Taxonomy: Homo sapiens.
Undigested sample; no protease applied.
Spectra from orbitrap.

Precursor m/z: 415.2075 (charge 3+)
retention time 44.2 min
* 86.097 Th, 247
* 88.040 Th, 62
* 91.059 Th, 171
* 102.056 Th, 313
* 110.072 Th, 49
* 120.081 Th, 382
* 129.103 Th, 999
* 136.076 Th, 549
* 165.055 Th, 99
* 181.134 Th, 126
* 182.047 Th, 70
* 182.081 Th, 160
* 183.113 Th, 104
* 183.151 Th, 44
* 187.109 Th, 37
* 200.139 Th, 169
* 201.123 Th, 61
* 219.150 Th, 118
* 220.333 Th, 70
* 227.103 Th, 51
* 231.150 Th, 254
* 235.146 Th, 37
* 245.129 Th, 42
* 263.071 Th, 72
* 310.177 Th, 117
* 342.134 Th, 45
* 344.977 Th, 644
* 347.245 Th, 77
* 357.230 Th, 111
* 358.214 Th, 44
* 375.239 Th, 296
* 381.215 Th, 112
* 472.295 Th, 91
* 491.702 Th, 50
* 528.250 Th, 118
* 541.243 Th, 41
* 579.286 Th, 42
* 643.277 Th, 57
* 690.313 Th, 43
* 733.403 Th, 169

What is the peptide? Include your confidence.
KVFPEDM(+15.99)AKY
ID confidence: firm

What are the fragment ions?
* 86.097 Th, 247 ?
* 88.040 Th, 62 D immonium
* 91.059 Th, 171 ?
* 102.056 Th, 313 E immonium
* 110.072 Th, 49 ?
* 120.081 Th, 382 F immonium
* 129.103 Th, 999 ?
* 136.076 Th, 549 Y immonium
* 165.055 Th, 99 ?
* 181.134 Th, 126 ?
* 182.047 Th, 70 ?
* 182.081 Th, 160 y1
* 183.113 Th, 104 ?
* 183.151 Th, 44 ?
* 187.109 Th, 37 ?
* 200.139 Th, 169 ?
* 201.123 Th, 61 ?
* 219.150 Th, 118 ?
* 220.333 Th, 70 ?
* 227.103 Th, 51 ?
* 231.150 Th, 254 ?
* 235.146 Th, 37 ?
* 245.129 Th, 42 ?
* 263.071 Th, 72 ?
* 310.177 Th, 117 y2
* 342.134 Th, 45 ?
* 344.977 Th, 644 ?
* 347.245 Th, 77 a3
* 357.230 Th, 111 b3-H2O
* 358.214 Th, 44 b3-NH3
* 375.239 Th, 296 b3
* 381.215 Th, 112 y3
* 472.295 Th, 91 b4
* 491.702 Th, 50 ?
* 528.250 Th, 118 y4
* 541.243 Th, 41 ?
* 579.286 Th, 42 ?
* 643.277 Th, 57 y5
* 690.313 Th, 43 ?
* 733.403 Th, 169 ?

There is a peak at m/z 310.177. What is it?
It is y2 at m/z 310.177: the last 2 residues (KY), charge 1+.